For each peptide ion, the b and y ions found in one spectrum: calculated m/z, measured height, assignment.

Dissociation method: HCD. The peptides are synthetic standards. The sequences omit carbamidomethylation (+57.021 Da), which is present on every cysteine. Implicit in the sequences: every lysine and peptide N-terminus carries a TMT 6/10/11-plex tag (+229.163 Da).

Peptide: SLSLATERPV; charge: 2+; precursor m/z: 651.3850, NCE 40
215.139:999 <y2>
544.319:749 <b8^2>
630.402:519 <b4>
517.318:490 <b3>
317.202:460 <b1>
701.440:450 <b5>
430.286:340 <b2>
802.487:340 <b6>
371.240:240 <y3>
601.330:230 <y5>
931.530:210 <b7>
872.484:200 <y8>
985.568:130 <y9>
672.367:120 <y6>
118.086:50 <y1>

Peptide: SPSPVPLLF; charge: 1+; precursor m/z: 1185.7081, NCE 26
697.408:999 <b5>
1020.629:559 <b8>
869.513:350 <y8>
907.545:290 <b7>
489.307:150 <y4>
501.287:150 <b3>
685.428:80 <y6>
317.202:70 <b1>
794.461:20 <b6>
279.170:10 <y2>

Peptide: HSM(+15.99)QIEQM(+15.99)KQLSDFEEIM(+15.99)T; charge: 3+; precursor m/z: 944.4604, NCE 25
1283.140:999 <b17^2>
1226.598:892 <b16^2>
267.101:642 <y2>
1162.077:345 <b15^2>
922.992:238 <b11^2>
1024.021:238 <b13^2>
1097.555:202 <b14^2>
380.185:190 <y3>
966.508:166 <b12^2>
866.450:131 <b10^2>
802.420:119 <b9^2>
971.482:48 <b6>
486.245:36 <b6^2>
623.792:36 <b8^2>
785.339:36 <y6>
842.439:36 <b5>
987.398:36 <y8>
367.229:24 <b1>
421.723:24 <b5^2>
509.228:24 <y4>
550.274:24 <b7^2>
638.270:24 <y5>
365.181:12 <b4^2>
601.297:12 <b3>
1099.540:12 <b7>
1100.482:12 <y9>

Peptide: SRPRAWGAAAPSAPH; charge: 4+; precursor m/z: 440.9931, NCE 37
253.130:999 <y2>
591.838:749 <b9^2>
156.077:699 <y1>
556.320:609 <b8^2>
627.357:539 <b10^2>
254.629:460 <y5^2>
394.895:330 <b9^3>
411.199:290 <y4>
418.574:290 <b10^3>
508.251:280 <y5>
371.216:240 <b8^3>
520.801:240 <b7^2>
347.537:110 <b7^3>
324.167:100 <y3>
719.399:80 <b12^2>
479.935:60 <b12^3>
450.925:50 <b11^3>
237.155:40 <b2^2>
473.303:30 <b2>
363.732:20 <b4^2>
399.251:20 <b5^2>
492.290:20 <b6^2>
675.883:20 <b11^2>
242.824:10 <b4^3>
317.202:10 <b1>